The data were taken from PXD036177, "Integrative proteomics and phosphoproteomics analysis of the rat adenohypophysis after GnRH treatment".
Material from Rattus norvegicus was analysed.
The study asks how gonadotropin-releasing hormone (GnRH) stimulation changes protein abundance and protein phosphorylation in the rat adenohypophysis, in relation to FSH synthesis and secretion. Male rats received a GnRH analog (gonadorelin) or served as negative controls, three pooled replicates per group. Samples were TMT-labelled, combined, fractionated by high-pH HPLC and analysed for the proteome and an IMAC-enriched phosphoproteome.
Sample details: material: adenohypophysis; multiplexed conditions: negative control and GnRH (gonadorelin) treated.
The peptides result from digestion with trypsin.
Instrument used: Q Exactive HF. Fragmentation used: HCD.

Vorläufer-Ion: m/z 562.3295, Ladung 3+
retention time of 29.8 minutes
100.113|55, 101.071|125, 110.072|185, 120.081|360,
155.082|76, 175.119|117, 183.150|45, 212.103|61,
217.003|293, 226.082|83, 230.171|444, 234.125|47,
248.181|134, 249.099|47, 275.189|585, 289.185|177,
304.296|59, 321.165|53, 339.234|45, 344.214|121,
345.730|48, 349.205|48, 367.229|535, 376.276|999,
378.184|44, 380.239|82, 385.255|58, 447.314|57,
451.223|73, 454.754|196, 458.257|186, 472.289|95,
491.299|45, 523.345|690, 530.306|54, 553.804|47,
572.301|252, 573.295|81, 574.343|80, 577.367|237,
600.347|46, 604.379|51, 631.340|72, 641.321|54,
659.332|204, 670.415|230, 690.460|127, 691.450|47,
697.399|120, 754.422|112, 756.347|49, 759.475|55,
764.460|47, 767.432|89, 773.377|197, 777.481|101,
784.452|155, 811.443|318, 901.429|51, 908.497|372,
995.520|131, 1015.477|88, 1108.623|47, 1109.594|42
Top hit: (+229.16)-HPLLSPGGPQSPLR [secure]
Modifications: a TMT 6/10/11-plex tag on the N-terminus
Monoisotopic mass: 1683.9623 Da
Error: +2.6 ppm
Explained intensity: 40%
Cleavages seen: 11 of 13
Taxon: Rattus norvegicus
Observed mass: 1683.967 Da
Peaks accounted for: 367.229 is b1 | 230.171 is tag ion | 908.497 is y9 | 811.443 is y8 | 577.367 is b3 | 454.754 is y9^2+ | 110.072 is imm(H) | 289.185 is b3^2+ | 995.520 is y10 | 690.460 is b4 | 101.071 is imm(Q) | 697.399 is y6 | 175.119 is y1 | 754.422 is y7 | 777.481 is b5 | 472.289 is y4 | 380.239 is b5-H2O^2+ | 212.103 is int(PGG) | 385.255 is y3 | 759.475 is b5-H2O | 349.205 is y6^2+ | 345.730 is b4^2+ | 1108.623 is y11 | 600.347 is y5 | 339.234 is a1
Probably co-isolated: (+229.16)-NNNSNQNFFK(+229.16)/3 at m/z 562.30, with 376.276 is y1 | 458.257 is b2 | 523.345 is y2 | 572.301 is b3 | 659.332 is b4 | 670.415 is y3 | 773.377 is b5 | 784.452 is y4 | 901.429 is b6 | 1015.477 is b7